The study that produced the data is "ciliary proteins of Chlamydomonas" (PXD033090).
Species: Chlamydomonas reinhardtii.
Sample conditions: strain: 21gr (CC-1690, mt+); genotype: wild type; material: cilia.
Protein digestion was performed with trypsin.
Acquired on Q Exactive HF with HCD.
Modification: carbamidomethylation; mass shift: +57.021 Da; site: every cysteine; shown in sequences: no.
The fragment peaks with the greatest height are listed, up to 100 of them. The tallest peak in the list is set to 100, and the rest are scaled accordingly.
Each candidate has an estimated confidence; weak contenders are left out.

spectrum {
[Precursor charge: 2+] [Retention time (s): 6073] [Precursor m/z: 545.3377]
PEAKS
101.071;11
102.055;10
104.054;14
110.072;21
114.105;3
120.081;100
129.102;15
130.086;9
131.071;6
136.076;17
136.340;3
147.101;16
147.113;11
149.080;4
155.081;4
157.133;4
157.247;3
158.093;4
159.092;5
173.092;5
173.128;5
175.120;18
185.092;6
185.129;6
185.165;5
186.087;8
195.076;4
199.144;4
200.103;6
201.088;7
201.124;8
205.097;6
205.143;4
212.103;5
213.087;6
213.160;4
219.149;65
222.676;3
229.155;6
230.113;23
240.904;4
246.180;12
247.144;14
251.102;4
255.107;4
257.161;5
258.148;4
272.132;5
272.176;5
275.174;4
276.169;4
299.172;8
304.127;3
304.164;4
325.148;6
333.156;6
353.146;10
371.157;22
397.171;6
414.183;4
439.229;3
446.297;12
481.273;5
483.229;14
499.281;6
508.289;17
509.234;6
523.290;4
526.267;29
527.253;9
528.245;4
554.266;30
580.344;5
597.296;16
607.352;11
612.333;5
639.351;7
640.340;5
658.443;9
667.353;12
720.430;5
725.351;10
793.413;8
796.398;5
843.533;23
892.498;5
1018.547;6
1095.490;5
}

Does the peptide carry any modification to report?
No reportable modification.

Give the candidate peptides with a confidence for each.
- VFGQLVTVVK - 99%

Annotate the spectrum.
Q immonium: 101.071
F immonium: 120.081
y1-H2O: 129.102
y1-NH3: 130.086
y1: 147.113
a2: 219.149
y2-NH3: 229.155
y2: 246.180
b2: 247.144
a3: 276.169
int GQL: 299.172
b3: 304.164
int FGQ: 333.156
y4: 446.297
y6: 658.443
y8: 843.533

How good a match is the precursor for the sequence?
m/z (calc) = 545.3370; error = +1.3 ppm.